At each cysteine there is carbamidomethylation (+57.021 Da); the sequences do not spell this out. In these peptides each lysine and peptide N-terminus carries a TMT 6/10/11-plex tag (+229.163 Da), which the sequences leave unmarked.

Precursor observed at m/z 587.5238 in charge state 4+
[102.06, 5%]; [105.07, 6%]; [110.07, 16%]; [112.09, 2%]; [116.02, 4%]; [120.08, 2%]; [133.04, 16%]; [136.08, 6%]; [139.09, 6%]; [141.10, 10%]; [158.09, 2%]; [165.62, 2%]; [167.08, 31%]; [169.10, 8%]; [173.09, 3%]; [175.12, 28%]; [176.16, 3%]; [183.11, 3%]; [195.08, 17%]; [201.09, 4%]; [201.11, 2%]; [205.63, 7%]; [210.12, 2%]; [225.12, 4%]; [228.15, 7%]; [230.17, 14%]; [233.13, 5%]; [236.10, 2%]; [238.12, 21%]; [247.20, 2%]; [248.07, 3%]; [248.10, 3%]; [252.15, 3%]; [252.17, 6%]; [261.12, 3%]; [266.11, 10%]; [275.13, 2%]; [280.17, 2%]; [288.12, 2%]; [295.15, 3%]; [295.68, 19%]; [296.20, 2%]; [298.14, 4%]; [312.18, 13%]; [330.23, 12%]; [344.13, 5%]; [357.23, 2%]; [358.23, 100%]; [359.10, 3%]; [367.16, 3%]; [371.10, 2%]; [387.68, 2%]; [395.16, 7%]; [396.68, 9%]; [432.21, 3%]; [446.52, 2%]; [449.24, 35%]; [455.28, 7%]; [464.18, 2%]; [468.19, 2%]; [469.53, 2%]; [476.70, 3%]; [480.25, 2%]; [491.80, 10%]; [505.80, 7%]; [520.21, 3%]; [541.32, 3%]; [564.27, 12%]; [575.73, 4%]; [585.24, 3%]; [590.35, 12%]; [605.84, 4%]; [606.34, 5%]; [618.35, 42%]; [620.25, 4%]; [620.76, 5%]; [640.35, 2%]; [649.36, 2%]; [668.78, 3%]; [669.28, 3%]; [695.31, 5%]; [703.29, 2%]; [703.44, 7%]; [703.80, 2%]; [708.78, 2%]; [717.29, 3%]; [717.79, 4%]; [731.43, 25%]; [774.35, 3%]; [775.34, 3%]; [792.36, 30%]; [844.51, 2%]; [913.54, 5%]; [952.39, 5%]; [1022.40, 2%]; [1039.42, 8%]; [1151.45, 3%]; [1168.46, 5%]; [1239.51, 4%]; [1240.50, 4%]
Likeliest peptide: QPYLLS[+79.9663]PAESCPMDHHR
Certainty: 99%
Modified residues: phosphorylation on S6; Formula: C95[13C]4H153N27[15N]O32PS2; Protein: Disks large-associated protein 2 (Dlgap2, Q8BJ42); Position in protein: 121-137; Protein's organism: Mus musculus; Measured neutral mass: 2346.066 Da
Peaks accounted for:
175.12 y1+ +R
312.18 y2+ +H
449.24 y3+ +H
225.12 y3++
564.27 y4+ +D
695.31 y5+ +M
792.36 y6+ +P
396.68 y6++
952.39 y7+ +C
476.70 y7++
1039.42 y8+ +S
520.21 y8++
1168.46 y9+ +E
1239.51 y10+ +A
620.25 y10++
668.78 y11++ +P
358.23 b1+ +Q
455.28 b2+ +P
618.35 b3+ +Y
731.43 b4+ +L
844.51 b5+ +L
158.09 y1-NH3+
295.15 y2-NH3+
432.21 y3-NH3+
774.35 y6-H2O+
387.68 y6-H2O++
468.19 y7-NH3++
1022.40 y8-NH3+
575.73 y9-H2O++
703.29 y12-H3PO4++
913.54 b6-H3PO4+
330.23 a1+
590.35 a3+
703.44 a4+
141.10 int(PA-CO)
169.10 int(PA)
173.09 int(AE-CO)
201.09 int(AE)
233.13 int(PY-CO)
248.07 int(SC)
261.12 int(PY)
275.13 int(HH)
288.12 int(AES)
298.14 int(PAE)
344.13 int(PMD)
102.06 immonium E
110.07 immonium H
112.09 immonium R-NH3
133.04 immonium C(cam)
136.08 immonium Y
230.17 intact tag
620.76 y10++ isotope
669.28 y11++ isotope
703.80 y12-H3PO4++ isotope
1240.50 y10+ isotope

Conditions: The biological source of the sample is Mus musculus. The sample: method: TMT labelled, phosphopeptide enrichment, LC-MS/MS. Protein digestion was performed with trypsin. MS2 fragmentation method: HCD.